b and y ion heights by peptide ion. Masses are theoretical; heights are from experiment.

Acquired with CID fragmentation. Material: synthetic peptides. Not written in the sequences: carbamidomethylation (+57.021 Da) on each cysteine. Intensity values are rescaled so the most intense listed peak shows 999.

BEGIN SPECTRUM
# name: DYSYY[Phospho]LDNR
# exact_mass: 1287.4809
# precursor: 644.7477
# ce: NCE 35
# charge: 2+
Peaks
  259.140 10 y4^2
  279.098 210 b2
  289.162 300 y2
  366.130 160 b3
  404.189 549 y3
  462.187 30 y6^2
  505.703 759 y7^2
  517.273 320 y4
  529.193 120 b4
  587.234 250 y8^2
  760.303 20 y5
  772.223 160 b5
  885.307 300 b6
  923.366 420 y6
  1000.334 190 b7
  1010.398 999 y7
  1114.376 100 b8
END SPECTRUM

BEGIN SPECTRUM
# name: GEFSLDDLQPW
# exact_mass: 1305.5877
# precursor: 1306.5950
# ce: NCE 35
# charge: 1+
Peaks
  543.293 10 y4
  649.283 40 b6
  658.320 20 y5
  764.310 30 b7
  877.394 250 b8
  973.463 20 y8
  1005.452 999 b9
  1102.505 50 b10
END SPECTRUM

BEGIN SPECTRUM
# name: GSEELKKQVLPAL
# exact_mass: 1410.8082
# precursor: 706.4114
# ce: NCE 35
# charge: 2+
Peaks
  300.192 340 y3
  384.753 20 y7^2
  403.146 30 b4
  413.276 90 y4
  448.800 20 y8^2
  500.277 20 b9^2
  505.342 30 y9^2
  512.344 10 y5
  516.230 50 b5
  556.819 80 b10^2
  569.863 60 y10^2
  605.346 40 b11^2
  634.385 40 y11^2
  640.403 190 y6
  644.325 30 b6
  677.901 100 y12^2
  768.498 90 y7
  772.420 30 b7
  896.593 70 y8
  900.479 40 b8
  999.547 160 b9
  1009.677 40 y9
  1112.631 999 b10
END SPECTRUM

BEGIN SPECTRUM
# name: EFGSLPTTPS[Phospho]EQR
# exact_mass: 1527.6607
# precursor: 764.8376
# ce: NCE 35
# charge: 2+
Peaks
  277.118 30 b2
  303.178 30 y2
  334.140 30 b3
  399.163 10 y6^2
  421.172 30 b4
  432.220 20 y3
  449.687 50 y7^2
  498.213 200 y8^2
  534.256 180 b5
  554.755 70 y9^2
  598.271 190 y10^2
  599.219 100 y4
  626.782 40 y11^2
  631.309 50 b6
  696.271 350 y5
  700.316 290 y12^2
  732.356 999 b7
  797.319 150 y6
  833.404 80 b8
  898.367 80 y7
  930.457 10 b9
  995.419 959 y8
  1108.503 40 y9
  1226.498 20 b11
  1354.556 30 b12
END SPECTRUM

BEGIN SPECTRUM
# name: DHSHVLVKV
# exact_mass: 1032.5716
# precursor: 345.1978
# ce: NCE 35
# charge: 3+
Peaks
  118.086 100 y1
  229.670 67 y4^2
  239.096 200 b4^2
  246.181 200 y2
  253.093 266 b2
  279.205 333 y5^2
  288.630 333 b5^2
  391.250 500 y7^2
  394.706 67 b7^2
  458.334 999 y4
  458.754 500 b8^2
  459.780 633 y8^2
  477.184 599 b4
  557.402 100 y5
  576.253 100 b5
  788.405 33 b7
END SPECTRUM

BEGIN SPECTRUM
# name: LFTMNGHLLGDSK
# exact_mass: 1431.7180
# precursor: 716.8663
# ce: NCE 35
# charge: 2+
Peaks
  234.145 338 y2
  261.160 132 b2
  316.684 29 y6^2
  349.172 44 y3
  362.207 176 b3
  385.214 44 y7^2
  401.189 29 b7^2
  406.193 264 y4
  413.725 44 y8^2
  457.731 44 b8^2
  470.746 88 y9^2
  493.248 29 b4
  514.273 29 b9^2
  519.277 294 y5
  536.266 132 y10^2
  542.784 44 b10^2
  586.790 999 y11^2
  600.298 73 b11^2
  607.291 73 b5
  632.361 279 y6
  643.814 147 b12^2
  660.324 264 y12^2
  664.312 103 b6
  769.420 147 y7
  801.371 132 b7
  826.442 411 y8
  914.455 220 b8
  940.485 543 y9
  1027.539 353 b9
  1071.525 264 y10
  1084.561 103 b10
  1172.573 455 y11
  1199.588 720 b11
  1286.620 103 b12
END SPECTRUM

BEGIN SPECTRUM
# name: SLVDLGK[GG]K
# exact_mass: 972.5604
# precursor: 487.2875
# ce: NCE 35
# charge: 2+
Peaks
  147.113 20 y1
  201.123 509 b2
  300.192 170 b3
  387.229 490 y6^2
  389.251 80 y2
  415.219 190 b4
  443.771 60 y7^2
  446.272 689 y3
  528.303 160 b5
  559.356 380 y4
  585.324 20 b6
  674.383 959 y5
  773.452 999 y6
  827.462 80 b7
END SPECTRUM

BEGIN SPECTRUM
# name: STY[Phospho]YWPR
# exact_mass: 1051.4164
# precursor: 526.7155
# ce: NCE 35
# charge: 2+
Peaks
  175.119 90 y1
  189.087 150 b2
  272.172 729 y2
  432.117 230 b3
  458.251 470 y3
  483.199 300 y6^2
  595.180 270 b4
  621.314 500 y4
  781.259 280 b5
  864.344 999 y5
  878.312 60 b6
  965.392 10 y6
END SPECTRUM

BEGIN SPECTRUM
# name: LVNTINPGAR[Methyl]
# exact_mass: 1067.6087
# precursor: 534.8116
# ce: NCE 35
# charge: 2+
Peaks
  189.135 30 y1
  213.160 150 b2
  260.172 10 y2
  317.193 30 y3
  327.203 110 b3
  414.246 360 y4
  428.250 440 b4
  478.270 100 y9^2
  528.289 999 y5
  541.334 80 b5
  641.373 320 y6
  655.377 160 b6
  742.421 200 y7
  752.430 30 b7
  809.452 10 b8
  856.464 500 y8
  880.489 30 b9
END SPECTRUM

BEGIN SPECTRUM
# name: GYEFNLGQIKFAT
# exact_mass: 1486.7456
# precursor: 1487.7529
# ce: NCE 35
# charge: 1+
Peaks
  466.266 20 y4
  579.350 20 y5
  611.246 10 b5
  707.409 80 y6
  724.330 70 b6
  764.430 120 y7
  781.352 20 b7
  877.514 50 y8
  909.410 80 b8
  991.557 40 y9
  1022.494 330 b9
  1138.625 130 y10
  1150.589 70 b10
  1267.668 30 y11
  1297.658 749 b11
  1368.695 999 b12
END SPECTRUM

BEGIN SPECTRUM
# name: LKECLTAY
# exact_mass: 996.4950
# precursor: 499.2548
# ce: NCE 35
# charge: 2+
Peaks
  182.081 839 y1
  242.186 160 b2
  253.118 300 y2
  354.166 150 y3
  371.229 60 b3
  373.199 50 b6^2
  408.718 939 b7^2
  442.713 30 y7^2
  467.250 160 y4
  531.260 60 b4
  627.281 80 y5
  644.344 250 b5
  745.391 300 b6
  756.323 190 y6
  816.428 999 b7
  884.418 70 y7
END SPECTRUM

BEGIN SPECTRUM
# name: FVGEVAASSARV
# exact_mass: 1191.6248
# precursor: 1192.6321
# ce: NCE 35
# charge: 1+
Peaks
  345.224 30 y3
  432.257 40 y4
  519.289 60 y5
  590.326 40 y6
  603.314 20 b6
  661.363 240 y7
  674.351 80 b7
  760.431 939 y8
  761.383 90 b8
  889.474 20 y9
  946.495 80 y10
  1045.564 90 y11
  1075.553 999 b11
END SPECTRUM